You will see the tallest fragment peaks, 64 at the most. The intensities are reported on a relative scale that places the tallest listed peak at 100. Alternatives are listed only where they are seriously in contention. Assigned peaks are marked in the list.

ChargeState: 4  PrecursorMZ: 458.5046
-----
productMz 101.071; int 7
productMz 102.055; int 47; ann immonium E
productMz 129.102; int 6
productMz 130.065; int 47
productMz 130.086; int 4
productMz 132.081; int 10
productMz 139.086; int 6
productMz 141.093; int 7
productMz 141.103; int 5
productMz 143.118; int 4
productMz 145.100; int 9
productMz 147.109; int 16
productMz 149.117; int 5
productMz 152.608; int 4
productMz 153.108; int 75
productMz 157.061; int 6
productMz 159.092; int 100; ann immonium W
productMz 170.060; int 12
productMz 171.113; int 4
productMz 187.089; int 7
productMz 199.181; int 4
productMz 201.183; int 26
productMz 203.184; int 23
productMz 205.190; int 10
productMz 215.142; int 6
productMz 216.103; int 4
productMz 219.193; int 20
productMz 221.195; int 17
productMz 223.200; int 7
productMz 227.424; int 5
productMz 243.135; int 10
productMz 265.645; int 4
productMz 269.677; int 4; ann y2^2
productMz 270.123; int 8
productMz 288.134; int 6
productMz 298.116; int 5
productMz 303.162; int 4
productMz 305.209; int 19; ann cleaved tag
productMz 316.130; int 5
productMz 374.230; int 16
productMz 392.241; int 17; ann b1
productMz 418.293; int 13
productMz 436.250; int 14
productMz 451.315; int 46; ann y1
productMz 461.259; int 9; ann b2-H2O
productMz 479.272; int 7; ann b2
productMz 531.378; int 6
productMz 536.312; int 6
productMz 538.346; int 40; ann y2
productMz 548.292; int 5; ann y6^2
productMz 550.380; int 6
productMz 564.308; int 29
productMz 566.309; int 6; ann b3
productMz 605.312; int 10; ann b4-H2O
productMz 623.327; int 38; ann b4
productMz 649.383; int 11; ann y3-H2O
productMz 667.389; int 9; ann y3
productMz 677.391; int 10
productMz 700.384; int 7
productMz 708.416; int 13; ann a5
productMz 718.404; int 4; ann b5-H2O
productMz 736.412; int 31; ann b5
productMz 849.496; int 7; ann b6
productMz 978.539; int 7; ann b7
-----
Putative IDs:
1. [iTRAQ8plex]-SSSGLLEWESK[iTRAQ8plex] 99%
Modified residues: an iTRAQ 8-plex tag on the N-terminus and an iTRAQ 8-plex tag on K11
Precursor mass error: -5.0 ppm
Matched intensity: 46%
Cleavages seen: 10 of 10
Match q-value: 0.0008
Neutral mass: 1829.989 Da

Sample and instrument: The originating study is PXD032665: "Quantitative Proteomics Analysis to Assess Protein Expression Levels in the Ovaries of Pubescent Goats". In terms of species, the sample is from Capra hircus. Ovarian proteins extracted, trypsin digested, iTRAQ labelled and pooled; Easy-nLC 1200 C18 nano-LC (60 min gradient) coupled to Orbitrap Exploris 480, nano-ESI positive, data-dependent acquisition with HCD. Recorded for this sample: strain: Anhui white goat; material: ovary; itraq mix: prepubertal and pubertal ovaries. Proteins were cut into peptides with trypsin.